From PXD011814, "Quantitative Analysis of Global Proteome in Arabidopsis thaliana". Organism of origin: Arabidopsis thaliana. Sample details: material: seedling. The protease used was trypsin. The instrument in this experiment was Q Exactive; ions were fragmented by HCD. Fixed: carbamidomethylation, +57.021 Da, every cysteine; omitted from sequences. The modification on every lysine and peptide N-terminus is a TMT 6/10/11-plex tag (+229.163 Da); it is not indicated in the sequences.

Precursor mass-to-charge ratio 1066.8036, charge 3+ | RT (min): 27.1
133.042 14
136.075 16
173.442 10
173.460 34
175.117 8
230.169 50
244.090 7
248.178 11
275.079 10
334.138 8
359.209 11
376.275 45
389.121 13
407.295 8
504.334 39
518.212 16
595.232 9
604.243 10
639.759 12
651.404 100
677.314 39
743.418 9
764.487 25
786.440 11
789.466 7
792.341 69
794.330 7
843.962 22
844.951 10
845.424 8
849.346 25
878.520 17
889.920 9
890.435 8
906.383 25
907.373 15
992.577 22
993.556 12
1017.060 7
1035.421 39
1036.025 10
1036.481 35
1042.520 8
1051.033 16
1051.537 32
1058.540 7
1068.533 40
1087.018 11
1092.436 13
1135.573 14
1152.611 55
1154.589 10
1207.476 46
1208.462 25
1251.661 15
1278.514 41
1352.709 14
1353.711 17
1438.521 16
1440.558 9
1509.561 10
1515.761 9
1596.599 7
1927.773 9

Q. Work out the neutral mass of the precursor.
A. The expression (m/z − 1.00728) × 3 evaluates to 3197.389 Da.

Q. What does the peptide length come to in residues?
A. Length: 25 residues.

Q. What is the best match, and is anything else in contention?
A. ECSADGGEGDACASSYTVCNNIFQK
Certainty: 90%
Alternatives: none

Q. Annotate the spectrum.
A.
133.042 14 imm(C(cam))
136.075 16 imm(Y)
173.442 10 ?
173.460 34 ?
175.117 8 ?
230.169 50 whole tag
244.090 7 int(ADG)
248.178 11 ?
275.079 10 int(CN)
334.138 8 ?
359.209 11 b1
376.275 45 y1
389.121 13 int(CNN)
407.295 8 ?
504.334 39 y2
518.212 16 ?
595.232 9 ?
604.243 10 ?
639.759 12 ?
651.404 100 y3
677.314 39 b4
743.418 9 ?
764.487 25 y4
786.440 11 ?
789.466 7 ?
792.341 69 b5
794.330 7 ?
843.962 22 ?
844.951 10 ?
845.424 8 y12 2+
849.346 25 b6
878.520 17 y5
889.920 9 ?
890.435 8 ?
906.383 25 b7
907.373 15 ?
992.577 22 y6
993.556 12 ?
1017.060 7 ?
1035.421 39 b8
1036.025 10 ?
1036.481 35 ?
1042.520 8 ?
1051.033 16 ?
1051.537 32 ?
1058.540 7 ?
1068.533 40 ?
1087.018 11 ?
1092.436 13 b9
1135.573 14 y7-NH3
1152.611 55 y7
1154.589 10 ?
1207.476 46 b10
1208.462 25 ?
1251.661 15 y8
1278.514 41 b11
1352.709 14 y9
1353.711 17 y9 13C
1438.521 16 b12
1440.558 9 ?
1509.561 10 b13
1515.761 9 y10
1596.599 7 b14
1927.773 9 ?

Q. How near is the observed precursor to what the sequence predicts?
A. The calculated m/z is 1066.8108, so the error is -6.7 ppm.

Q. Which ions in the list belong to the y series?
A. y1, y2, y3, y4, y5, y6, y7, y8, y9, y10 and y12.